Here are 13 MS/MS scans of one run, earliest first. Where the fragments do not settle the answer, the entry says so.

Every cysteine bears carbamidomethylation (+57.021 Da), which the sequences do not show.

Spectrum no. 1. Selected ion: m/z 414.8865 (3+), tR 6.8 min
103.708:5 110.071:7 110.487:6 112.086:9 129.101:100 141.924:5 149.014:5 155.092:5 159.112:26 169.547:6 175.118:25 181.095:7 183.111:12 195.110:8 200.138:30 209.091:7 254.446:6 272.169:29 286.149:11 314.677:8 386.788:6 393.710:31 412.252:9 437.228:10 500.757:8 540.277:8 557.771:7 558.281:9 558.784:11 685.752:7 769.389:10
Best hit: KLNQGSLDDPR, 0.60
Measured neutral mass: 1241.638 Da
What each peak is:
103.708 5 unassigned
110.071 7 unassigned
110.487 6 unassigned
112.086 9 Imm-R-NH3
129.101 100 unassigned
141.924 5 unassigned
149.014 5 unassigned
155.092 5 unassigned
159.112 26 unassigned
169.547 6 unassigned
175.118 25 y1
181.095 7 unassigned
183.111 12 unassigned
195.110 8 unassigned
200.138 30 unassigned
209.091 7 unassigned
254.446 6 unassigned
272.169 29 y2
286.149 11 unassigned
314.677 8 b6^2+
386.788 6 unassigned
393.710 31 unassigned
412.252 9 unassigned
437.228 10 unassigned
500.757 8 unassigned
540.277 8 unassigned
557.771 7 y10^2+
558.281 9 unassigned
558.784 11 unassigned
685.752 7 unassigned
769.389 10 unassigned

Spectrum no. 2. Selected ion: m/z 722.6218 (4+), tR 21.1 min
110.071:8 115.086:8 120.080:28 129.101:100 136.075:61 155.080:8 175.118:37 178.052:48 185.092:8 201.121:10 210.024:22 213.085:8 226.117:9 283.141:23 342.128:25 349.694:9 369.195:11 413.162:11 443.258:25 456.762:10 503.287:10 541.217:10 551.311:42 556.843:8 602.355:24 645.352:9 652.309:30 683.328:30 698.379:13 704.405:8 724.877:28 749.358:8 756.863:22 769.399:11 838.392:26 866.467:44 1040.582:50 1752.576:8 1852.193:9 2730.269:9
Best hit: PDEAQPLTAAKPESASASAAKPAPSAPQAK, 0.60
Measured neutral mass: 2886.458 Da
What each peak is:
110.071 8 unassigned
115.086 8 unassigned
120.080 28 unassigned
129.101 100 y1-H2O
136.075 61 unassigned
155.080 8 unassigned
175.118 37 unassigned
178.052 48 unassigned
185.092 8 a2
201.121 10 y2-NH3
210.024 22 unassigned
213.085 8 b2
226.117 9 unassigned
283.141 23 unassigned
342.128 25 b3
349.694 9 y7^2+
369.195 11 unassigned
413.162 11 b4
443.258 25 y4
456.762 10 unassigned
503.287 10 unassigned
541.217 10 b5
551.311 42 unassigned
556.843 8 unassigned
602.355 24 unassigned
645.352 9 unassigned
652.309 30 unassigned
683.328 30 unassigned
698.379 13 y7
704.405 8 unassigned
724.877 28 unassigned
749.358 8 unassigned
756.863 22 unassigned
769.399 11 unassigned
838.392 26 unassigned
866.467 44 y9
1040.582 50 unassigned
1752.576 8 unassigned
1852.193 9 unassigned
2730.269 9 unassigned

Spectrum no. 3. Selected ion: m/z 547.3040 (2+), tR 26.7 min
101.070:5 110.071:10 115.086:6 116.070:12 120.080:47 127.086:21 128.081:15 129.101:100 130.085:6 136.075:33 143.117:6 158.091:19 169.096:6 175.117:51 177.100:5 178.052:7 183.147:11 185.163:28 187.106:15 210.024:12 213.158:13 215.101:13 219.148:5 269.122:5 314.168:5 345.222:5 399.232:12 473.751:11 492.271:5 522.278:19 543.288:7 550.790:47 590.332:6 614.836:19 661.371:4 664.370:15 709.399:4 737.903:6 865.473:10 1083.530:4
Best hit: unidentified
Measured neutral mass: 1092.593 Da

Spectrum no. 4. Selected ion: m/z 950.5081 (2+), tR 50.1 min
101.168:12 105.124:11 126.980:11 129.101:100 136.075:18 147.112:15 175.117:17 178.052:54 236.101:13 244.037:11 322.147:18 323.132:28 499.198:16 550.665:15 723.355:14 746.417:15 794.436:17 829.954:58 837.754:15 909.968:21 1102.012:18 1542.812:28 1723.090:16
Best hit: unidentified
Measured neutral mass: 1899.002 Da

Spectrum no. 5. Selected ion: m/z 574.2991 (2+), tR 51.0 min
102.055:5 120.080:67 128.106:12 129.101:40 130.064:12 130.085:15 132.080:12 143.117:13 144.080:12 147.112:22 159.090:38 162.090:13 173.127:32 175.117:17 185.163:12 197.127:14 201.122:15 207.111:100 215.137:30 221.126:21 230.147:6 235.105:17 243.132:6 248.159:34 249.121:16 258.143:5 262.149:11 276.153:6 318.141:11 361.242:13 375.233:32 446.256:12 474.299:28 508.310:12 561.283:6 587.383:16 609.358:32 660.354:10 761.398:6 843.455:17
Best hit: VTWTVDGIEK, 0.99
Mods: none; Elemental formula: C52H82N12O17; Calculated mass: 1146.5921 Da; Precursor mass error: -7.3 ppm; Share of listed intensity explained: 27%; Organism: Streptomyces coelicolor; Measured neutral mass: 1146.584 Da
What each peak is:
102.055 5 Imm-E
120.080 67 unassigned
128.106 12 unassigned
129.101 40 y1-H2O
130.064 12 unassigned
130.085 15 y1-NH3
132.080 12 unassigned
143.117 13 unassigned
144.080 12 unassigned
147.112 22 y1
159.090 38 Imm-W
162.090 13 unassigned
173.127 32 a2
175.117 17 unassigned
185.163 12 unassigned
197.127 14 unassigned
201.122 15 b2
207.111 100 unassigned
215.137 30 unassigned
221.126 21 unassigned
230.147 6 unassigned
235.105 17 unassigned
243.132 6 unassigned
248.159 34 unassigned
249.121 16 unassigned
258.143 5 y2-H2O
262.149 11 unassigned
276.153 6 y2
318.141 11 unassigned
361.242 13 unassigned
375.233 32 unassigned
446.256 12 y4
474.299 28 unassigned
508.310 12 unassigned
561.283 6 y5
587.383 16 unassigned
609.358 32 unassigned
660.354 10 y6
761.398 6 y7
843.455 17 unassigned

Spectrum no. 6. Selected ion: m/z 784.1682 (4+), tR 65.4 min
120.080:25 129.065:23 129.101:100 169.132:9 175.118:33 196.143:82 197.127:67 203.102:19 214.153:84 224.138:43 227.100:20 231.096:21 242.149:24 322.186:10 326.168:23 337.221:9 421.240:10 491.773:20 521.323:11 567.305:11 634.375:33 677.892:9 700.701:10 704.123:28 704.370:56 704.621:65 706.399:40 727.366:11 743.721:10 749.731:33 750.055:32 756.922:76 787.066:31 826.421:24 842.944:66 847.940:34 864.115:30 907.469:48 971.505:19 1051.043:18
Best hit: not identified
Measured neutral mass: 3132.644 Da

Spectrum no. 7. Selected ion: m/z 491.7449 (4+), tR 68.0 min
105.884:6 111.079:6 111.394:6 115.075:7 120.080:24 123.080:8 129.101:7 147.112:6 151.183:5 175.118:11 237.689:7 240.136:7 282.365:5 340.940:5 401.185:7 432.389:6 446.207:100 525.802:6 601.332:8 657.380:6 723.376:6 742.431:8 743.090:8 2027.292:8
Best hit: no reliable match
Measured neutral mass: 1962.950 Da

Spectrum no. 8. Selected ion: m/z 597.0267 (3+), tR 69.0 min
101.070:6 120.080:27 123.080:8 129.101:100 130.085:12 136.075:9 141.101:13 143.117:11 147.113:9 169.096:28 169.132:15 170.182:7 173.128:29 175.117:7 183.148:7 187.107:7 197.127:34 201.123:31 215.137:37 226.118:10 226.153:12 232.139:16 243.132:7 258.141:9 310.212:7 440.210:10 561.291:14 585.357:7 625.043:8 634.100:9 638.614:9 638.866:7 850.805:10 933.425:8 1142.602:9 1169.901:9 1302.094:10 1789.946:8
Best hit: none found
Measured neutral mass: 1788.058 Da

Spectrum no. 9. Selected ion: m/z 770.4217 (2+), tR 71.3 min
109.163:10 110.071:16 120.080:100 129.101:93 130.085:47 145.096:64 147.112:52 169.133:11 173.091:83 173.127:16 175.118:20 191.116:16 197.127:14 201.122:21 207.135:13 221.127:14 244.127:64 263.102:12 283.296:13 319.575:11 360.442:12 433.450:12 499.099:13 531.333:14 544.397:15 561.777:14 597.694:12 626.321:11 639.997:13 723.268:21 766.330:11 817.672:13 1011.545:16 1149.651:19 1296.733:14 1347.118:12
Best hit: TAAFFDLDKTVIAK, 0.65
Measured neutral mass: 1538.829 Da
What each peak is:
109.163 10 unassigned
110.071 16 unassigned
120.080 100 Imm-F
129.101 93 y1-H2O
130.085 47 y1-NH3
145.096 64 a2
147.112 52 y1
169.133 11 unassigned
173.091 83 b2
173.127 16 unassigned
175.118 20 unassigned
191.116 16 unassigned
197.127 14 unassigned
201.122 21 y2-NH3
207.135 13 unassigned
221.127 14 unassigned
244.127 64 b3
263.102 12 int(FD)
283.296 13 unassigned
319.575 11 unassigned
360.442 12 unassigned
433.450 12 unassigned
499.099 13 unassigned
531.333 14 unassigned
544.397 15 unassigned
561.777 14 unassigned
597.694 12 unassigned
626.321 11 unassigned
639.997 13 unassigned
723.268 21 unassigned
766.330 11 unassigned
817.672 13 unassigned
1011.545 16 unassigned
1149.651 19 y10
1296.733 14 y11
1347.118 12 unassigned

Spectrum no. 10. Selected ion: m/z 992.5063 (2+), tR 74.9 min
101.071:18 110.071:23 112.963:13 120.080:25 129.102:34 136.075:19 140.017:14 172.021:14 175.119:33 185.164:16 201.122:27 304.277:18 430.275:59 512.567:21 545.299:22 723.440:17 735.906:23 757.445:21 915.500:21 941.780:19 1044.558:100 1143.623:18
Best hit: LEQGNGQNVSAEVLDAIAR, 0.90
Mods: none; Elemental formula: C82H138N26O31; Calculated mass: 1983.0021 Da; Precursor mass error: -2.1 ppm; Share of listed intensity explained: 47%; Organism: Streptomyces coelicolor; Measured neutral mass: 1982.998 Da
What each peak is:
101.071 18 Imm-Q
110.071 23 unassigned
112.963 13 unassigned
120.080 25 unassigned
129.102 34 unassigned
136.075 19 unassigned
140.017 14 unassigned
172.021 14 unassigned
175.119 33 y1
185.164 16 unassigned
201.122 27 unassigned
304.277 18 unassigned
430.275 59 y4
512.567 21 unassigned
545.299 22 y5
723.440 17 unassigned
735.906 23 unassigned
757.445 21 y7
915.500 21 unassigned
941.780 19 unassigned
1044.558 100 y10
1143.623 18 y11

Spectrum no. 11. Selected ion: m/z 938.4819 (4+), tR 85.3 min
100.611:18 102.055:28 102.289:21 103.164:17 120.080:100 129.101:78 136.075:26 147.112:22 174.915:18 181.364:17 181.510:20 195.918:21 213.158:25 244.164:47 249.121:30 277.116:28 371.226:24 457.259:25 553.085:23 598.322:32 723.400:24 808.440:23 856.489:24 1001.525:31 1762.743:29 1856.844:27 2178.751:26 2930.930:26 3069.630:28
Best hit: no reliable match
Measured neutral mass: 3749.898 Da

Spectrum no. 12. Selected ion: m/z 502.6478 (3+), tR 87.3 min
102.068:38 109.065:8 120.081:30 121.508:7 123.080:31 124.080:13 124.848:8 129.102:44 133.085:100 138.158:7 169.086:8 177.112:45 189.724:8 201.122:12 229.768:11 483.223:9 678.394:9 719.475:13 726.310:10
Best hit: unidentified
Measured neutral mass: 1504.922 Da

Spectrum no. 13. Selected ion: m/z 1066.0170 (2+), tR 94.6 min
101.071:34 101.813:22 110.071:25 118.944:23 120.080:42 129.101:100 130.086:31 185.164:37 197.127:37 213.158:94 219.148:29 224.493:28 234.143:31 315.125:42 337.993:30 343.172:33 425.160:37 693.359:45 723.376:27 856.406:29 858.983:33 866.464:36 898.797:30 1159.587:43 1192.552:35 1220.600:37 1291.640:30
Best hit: not identified
Measured neutral mass: 2130.019 Da

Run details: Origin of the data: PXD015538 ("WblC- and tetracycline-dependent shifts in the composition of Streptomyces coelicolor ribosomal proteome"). Sample source (organism): Streptomyces coelicolor A3(2). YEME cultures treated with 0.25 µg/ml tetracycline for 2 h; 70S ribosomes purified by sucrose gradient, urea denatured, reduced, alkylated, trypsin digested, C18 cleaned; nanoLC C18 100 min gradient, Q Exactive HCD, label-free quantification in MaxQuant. Conditions of this sample: strain: A3(2); material: 70S ribosome fraction; genotype: wblC deletion mutant; treatment: tetracycline; dose: 0.25 µg/ml; time: 2 h. enzyme=trypsin. MS2 spectra: HCD, acquired on Q Exactive.